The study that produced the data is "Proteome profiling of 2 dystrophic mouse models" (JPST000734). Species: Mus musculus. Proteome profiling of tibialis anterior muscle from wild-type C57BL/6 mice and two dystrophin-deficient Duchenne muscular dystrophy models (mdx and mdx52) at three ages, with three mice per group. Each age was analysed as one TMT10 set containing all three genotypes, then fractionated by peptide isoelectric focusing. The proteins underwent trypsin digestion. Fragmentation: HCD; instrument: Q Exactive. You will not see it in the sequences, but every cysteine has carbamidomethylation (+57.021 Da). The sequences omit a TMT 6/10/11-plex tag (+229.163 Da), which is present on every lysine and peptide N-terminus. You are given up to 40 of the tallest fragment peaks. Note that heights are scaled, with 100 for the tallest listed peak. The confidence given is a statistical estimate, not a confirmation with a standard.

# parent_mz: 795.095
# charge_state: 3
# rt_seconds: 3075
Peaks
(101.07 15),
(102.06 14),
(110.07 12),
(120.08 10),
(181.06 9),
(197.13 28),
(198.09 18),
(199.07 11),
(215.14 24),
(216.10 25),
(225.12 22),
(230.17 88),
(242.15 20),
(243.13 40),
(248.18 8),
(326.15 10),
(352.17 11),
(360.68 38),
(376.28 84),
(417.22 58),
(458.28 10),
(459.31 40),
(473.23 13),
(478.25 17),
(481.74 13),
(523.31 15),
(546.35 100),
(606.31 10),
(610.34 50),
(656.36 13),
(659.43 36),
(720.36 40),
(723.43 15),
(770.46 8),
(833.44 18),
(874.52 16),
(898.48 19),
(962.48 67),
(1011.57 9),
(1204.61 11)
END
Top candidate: TM[Oxidation]QNLEIELQSQLSM[Oxidation]K
How sure: firm, 99%
Modified residues: oxidation on M2 and oxidation on M15
Chemical formula: C95[13C]8H177N23[15N]2O34S2
Calculated monoisotopic mass: 2382.2540 Da
Explained intensity: 64%
Peaks accounted for: {"546.35": "y3-CH4SO", "230.17": "whole tag", "376.28": "y1", "962.48": "b6", "610.34": "y3", "459.31": "y2-CH4SO", "720.36": "b4", "659.43": "y4-CH4SO", "898.48": "b6-CH4SO", "833.44": "b5", "478.25": "b2", "874.52": "y6-CH4SO", "523.31": "y2", "101.07": "immonium Q", "723.43": "y4", "102.06": "immonium E", "656.36": "b4-CH4SO", "1204.61": "b8", "606.31": "b3", "1011.57": "b7-CH4SO"}